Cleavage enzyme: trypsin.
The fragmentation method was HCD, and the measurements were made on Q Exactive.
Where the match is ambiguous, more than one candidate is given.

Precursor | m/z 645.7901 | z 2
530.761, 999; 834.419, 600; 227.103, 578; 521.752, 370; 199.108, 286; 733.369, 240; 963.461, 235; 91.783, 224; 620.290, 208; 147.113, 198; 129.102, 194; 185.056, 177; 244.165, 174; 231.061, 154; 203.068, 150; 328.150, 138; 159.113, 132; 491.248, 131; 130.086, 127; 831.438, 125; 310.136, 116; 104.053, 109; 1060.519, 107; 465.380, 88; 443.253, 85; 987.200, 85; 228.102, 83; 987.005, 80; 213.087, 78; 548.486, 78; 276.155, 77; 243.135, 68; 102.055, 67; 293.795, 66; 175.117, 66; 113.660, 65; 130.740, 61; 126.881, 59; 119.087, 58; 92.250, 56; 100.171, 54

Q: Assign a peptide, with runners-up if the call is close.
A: DDPETLENTEK 0.99

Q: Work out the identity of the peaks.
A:
ion	m/z
y9(2+)	530.76
y7	834.42
int PE	227.10
y9-H2O(2+)	521.75
int PE-CO	199.11
y6	733.37
y8	963.46
y5	620.29
y1	147.11
y1-H2O	129.10
b2	231.06
a2	203.07
int PET	328.15
y4	491.25
y1-NH3	130.09
y9	1060.52
int DP	213.09
y2	276.16
int LE	243.14
immonium E	102.06

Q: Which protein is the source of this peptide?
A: ABPA2 (Scgb1b2, O35176), residues 53 to 63.

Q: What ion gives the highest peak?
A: The ion y9(2+) gives the peak at m/z 530.761; it corresponds to the last 9 residues (PETLENTEK), charge 2+.

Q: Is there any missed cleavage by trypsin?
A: Missed cleavages: none.